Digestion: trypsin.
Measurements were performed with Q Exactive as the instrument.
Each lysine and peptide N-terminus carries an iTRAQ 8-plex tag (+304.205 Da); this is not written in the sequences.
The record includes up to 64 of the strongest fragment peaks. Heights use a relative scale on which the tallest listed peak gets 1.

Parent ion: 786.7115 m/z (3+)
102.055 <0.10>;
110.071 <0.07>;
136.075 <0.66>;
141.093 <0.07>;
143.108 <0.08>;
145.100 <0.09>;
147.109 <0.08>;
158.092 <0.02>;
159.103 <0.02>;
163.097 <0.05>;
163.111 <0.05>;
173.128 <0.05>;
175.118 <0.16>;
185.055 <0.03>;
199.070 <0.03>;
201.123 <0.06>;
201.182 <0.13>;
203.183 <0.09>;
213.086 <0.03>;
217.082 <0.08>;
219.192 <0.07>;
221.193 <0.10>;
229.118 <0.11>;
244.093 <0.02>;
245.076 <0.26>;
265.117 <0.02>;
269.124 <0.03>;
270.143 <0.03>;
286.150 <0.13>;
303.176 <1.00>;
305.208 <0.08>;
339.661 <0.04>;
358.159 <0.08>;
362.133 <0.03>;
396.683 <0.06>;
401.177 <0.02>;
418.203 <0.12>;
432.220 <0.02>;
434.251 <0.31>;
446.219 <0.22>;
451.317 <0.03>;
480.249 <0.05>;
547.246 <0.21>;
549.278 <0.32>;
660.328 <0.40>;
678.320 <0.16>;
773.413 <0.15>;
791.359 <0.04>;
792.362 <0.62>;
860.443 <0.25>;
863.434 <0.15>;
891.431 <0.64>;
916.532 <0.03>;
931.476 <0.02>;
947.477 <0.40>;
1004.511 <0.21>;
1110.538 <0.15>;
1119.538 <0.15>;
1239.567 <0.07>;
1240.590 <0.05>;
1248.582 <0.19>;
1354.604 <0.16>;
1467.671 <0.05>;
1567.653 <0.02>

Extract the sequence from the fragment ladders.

The precursor at m/z 786.7115, charge 3+, has a neutral mass of 2357.113 Da.

The y series goes from the C-terminus, and its starting value is water plus a proton (19.018):
y1 175.118: +156.100 = R
y2 303.176: +128.058 = Q
y3 418.203: +115.027 = D
y4 547.246: +129.043 = E
y5 660.328: +113.082 = L/I
y6 773.413: +113.085 = L/I
y7 860.443: +87.030 = S
y8 947.477: +87.034 = S
y9 1110.538: +163.061 = Y
y10 1239.567: +129.029 = E
y11 1354.604: +115.037 = maybe D
y12 1467.671: +113.067 = L/I
Remaining mass between the last y ion and MH+: 890.45 = an unassigned stretch

b ions in order from the N-terminus, measured from a proton (1.007):
b1 434.251: +433.244 = E with the terminal +304.21
b2 549.278: +115.027 = maybe D
b3 678.320: +129.042 = E
b4 792.362: +114.042 = N
b5 891.431: +99.069 = V
b6 1004.511: +113.080 = L/I
b7 1119.538: +115.027 = maybe D
b8 1248.582: +129.044 = E

Result: E(115.027 Da)ENVL(115.027 Da)EYSSLLEDQR, incomplete where a mass is shown. L stands for leucine or isoleucine, which have the same mass.

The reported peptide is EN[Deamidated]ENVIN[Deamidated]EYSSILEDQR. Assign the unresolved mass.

N[Deamidated] accounts for the 115.027 gap (calc. 115.027).
N[Deamidated] accounts for the 115.027 gap (calc. 115.027).
The whole peptide comes to 2357.118 Da, against 2357.113 measured.

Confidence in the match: 99%
Assignments: 175.118 y1 +R; 303.176 y2 +Q; 418.203 y3 +D; 547.246 y4 +E; 660.328 y5 +L; 773.413 y6 +I; 860.443 y7 +S; 947.477 y8 +S; 1110.538 y9 +Y; 1239.567 y10 +E; 1354.604 y11 +N[Deamidated]; 1467.671 y12 +I; 434.251 b1 +E; 549.278 b2 +N[Deamidated]; 678.320 b3 +E; 792.362 b4 +N; 891.431 b5 +V; 1004.511 b6 +I; 1119.538 b7 +N[Deamidated]; 1248.582 b8 +E; 158.092 y1-17; 286.150 y2-17; 401.177 y3-17; 265.117 y4-18^2; 863.434 a5; 173.128 internal-SI-28; 201.123 internal-SI; 217.082 internal-N[Deamidated]E-28; 229.118 internal-IN[Deamidated]; 244.093 internal-EN; 245.076 internal-N[Deamidated]E; 358.159 internal-IN[Deamidated]E; 102.055 imm(E); 136.075 imm(Y); 305.208 whole tag